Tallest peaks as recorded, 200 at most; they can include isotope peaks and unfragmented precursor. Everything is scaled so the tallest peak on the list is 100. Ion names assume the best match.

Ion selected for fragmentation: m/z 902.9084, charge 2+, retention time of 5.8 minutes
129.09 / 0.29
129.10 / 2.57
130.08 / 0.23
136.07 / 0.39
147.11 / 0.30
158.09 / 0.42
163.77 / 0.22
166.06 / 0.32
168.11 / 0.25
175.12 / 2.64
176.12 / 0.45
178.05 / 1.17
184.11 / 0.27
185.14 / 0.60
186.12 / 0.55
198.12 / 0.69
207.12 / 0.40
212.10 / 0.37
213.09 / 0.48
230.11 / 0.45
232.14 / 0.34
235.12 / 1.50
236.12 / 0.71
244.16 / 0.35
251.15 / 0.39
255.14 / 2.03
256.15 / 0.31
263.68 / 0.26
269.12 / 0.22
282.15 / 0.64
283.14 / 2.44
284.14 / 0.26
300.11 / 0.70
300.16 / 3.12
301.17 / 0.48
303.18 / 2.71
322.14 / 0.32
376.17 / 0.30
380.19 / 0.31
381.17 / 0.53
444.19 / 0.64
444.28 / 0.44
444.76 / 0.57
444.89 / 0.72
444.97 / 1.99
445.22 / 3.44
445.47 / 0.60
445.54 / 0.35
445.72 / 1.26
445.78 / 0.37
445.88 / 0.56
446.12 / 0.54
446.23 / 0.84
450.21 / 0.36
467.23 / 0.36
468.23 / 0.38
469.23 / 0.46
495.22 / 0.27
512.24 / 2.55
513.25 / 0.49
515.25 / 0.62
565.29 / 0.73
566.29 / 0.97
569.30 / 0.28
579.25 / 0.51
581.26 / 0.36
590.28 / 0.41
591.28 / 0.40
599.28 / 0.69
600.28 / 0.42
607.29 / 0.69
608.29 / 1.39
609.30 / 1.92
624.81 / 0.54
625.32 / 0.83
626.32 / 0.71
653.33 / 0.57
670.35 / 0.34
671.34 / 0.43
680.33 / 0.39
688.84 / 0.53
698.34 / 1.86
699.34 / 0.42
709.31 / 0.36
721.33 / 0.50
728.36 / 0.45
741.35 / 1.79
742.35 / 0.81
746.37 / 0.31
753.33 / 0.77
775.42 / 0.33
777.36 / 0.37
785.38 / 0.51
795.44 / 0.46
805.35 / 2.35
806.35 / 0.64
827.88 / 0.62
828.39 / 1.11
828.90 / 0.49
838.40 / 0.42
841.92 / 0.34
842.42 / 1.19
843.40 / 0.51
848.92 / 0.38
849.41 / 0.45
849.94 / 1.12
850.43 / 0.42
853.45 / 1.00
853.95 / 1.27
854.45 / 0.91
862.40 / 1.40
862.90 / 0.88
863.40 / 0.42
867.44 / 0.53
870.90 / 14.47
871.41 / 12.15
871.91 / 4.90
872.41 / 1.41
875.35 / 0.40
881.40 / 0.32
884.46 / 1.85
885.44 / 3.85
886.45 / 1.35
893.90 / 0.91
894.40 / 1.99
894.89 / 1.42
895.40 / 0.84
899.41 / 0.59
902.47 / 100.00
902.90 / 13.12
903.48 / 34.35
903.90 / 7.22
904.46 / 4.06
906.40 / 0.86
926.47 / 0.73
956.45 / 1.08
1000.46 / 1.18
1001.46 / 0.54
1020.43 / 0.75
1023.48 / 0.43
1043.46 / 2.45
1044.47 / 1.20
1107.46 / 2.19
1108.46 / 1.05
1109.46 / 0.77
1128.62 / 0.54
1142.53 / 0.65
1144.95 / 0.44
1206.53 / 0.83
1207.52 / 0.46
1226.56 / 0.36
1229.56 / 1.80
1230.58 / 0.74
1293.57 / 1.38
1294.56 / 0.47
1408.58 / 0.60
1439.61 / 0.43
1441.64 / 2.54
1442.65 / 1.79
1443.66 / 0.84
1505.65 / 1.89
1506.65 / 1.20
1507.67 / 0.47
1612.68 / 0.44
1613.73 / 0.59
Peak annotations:
y1-NH3: 158.09
b2-H2O: 168.11
y1: 175.12
y1 M+1: 176.12
b2: 186.12
int GNP: 269.12
b3-H2O: 282.15
b3-NH3: 283.14
b3-NH3 M+1: 284.14
int PDS: 300.11
b3: 300.16
b3 M+1: 301.17
y2: 303.18
b4-NH3: 380.19
b9++: 450.21
b5-NH3: 495.22
b5: 512.24
y4-CH4SO: 515.25
y4: 579.25
b6-H2O: 581.26
b6: 599.28
b6 M+1: 600.28
a7: 670.35
b7-H2O: 680.33
b7: 698.34
b7 M+1: 699.34
y13-CH4SO++: 721.33
y6-CH4SO: 741.35
y6-CH4SO M+1: 742.35
y13++: 753.33
b8: 785.38
y6: 805.35
y6 M+1: 806.35
precursor-CH4SO++: 870.90
precursor-CH4SO++ M+1: 871.41
precursor-CH4SO++ M+2: 871.91
precursor-CH4SO++ M+3: 872.41
b9-H2O: 881.40
precursor-H2O++: 893.90
precursor-NH3++: 894.40
b9: 899.41
y7: 906.40
b10: 1000.46
b10 M+1: 1001.46
y8: 1020.43
y9-CH4SO: 1043.46
y9-CH4SO M+1: 1044.47
y9: 1107.46
y9 M+1: 1108.46
y9 M+2: 1109.46
y10-CH4SO: 1142.53
y10: 1206.53
b12: 1226.56
y11-CH4SO: 1229.56
y11: 1293.57
y11 M+1: 1294.56
y12: 1408.58
y13-CH4SO: 1441.64
y13-CH4SO M+1: 1442.65
y13-CH4SO M+2: 1443.66
y13: 1505.65
y13 M+1: 1506.65
y13 M+2: 1507.67
b15-H2O: 1612.68
Proposed sequence: KGNPDSVSNTPEM(+15.99)EQR
Estimated confidence: very high, 99%
Monoisotopic mass: 1803.8057 Da | Bond coverage: 12 of 15 | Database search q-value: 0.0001

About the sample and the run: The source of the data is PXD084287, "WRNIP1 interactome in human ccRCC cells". The sample under study is from Homo sapiens. Protease used: trypsin. Precursors were fragmented using HCD; instrument: Q Exactive HF.